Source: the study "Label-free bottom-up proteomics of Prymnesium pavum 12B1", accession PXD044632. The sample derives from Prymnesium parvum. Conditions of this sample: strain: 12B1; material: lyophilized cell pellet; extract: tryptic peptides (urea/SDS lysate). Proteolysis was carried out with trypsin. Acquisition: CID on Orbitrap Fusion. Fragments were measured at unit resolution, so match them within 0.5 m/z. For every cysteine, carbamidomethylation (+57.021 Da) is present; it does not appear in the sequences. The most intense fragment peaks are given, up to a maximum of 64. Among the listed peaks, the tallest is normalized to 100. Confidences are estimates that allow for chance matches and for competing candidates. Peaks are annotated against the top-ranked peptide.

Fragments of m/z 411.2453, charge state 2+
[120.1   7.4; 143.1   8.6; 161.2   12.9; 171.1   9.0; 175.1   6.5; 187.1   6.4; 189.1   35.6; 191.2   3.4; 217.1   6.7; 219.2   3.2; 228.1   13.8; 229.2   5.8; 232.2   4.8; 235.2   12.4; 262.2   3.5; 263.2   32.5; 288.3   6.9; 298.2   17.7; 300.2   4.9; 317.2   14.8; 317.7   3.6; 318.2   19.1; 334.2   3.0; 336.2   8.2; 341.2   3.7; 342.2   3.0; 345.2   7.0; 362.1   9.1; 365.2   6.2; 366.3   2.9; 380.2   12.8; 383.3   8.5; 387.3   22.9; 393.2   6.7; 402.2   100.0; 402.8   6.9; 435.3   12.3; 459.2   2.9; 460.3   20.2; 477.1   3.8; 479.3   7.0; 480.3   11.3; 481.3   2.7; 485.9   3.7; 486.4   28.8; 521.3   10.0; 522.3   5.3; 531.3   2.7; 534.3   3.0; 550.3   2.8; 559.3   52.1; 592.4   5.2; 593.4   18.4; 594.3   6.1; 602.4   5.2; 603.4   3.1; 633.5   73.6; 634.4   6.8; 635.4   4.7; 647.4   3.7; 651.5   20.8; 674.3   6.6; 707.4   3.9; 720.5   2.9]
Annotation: 120.1 immonium F, 161.2 a2, 171.1 b2-H2O, 175.1 y1, 189.1 b2, 288.3 y2, 317.2 y5^2, 318.2 b3-H2O, 336.2 b3, 387.3 y3, 402.2 precursor-H2O^2, 435.3 b4, 486.4 y4, 534.3 b5, 633.5 y5, 634.4 y5 isotope, 647.4 b6, 720.5 y6
Proposed sequence: TSFVVLR
P(correct): 0.99
Other possibilities: none in contention
PTMs: none; Elemental formula: C38H64N10O10; Precursor mass error: -5.6 ppm; Bond coverage: 6 of 6; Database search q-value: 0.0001; Precursor neutral mass: 820.476 Da; Residues the ladder does not order: none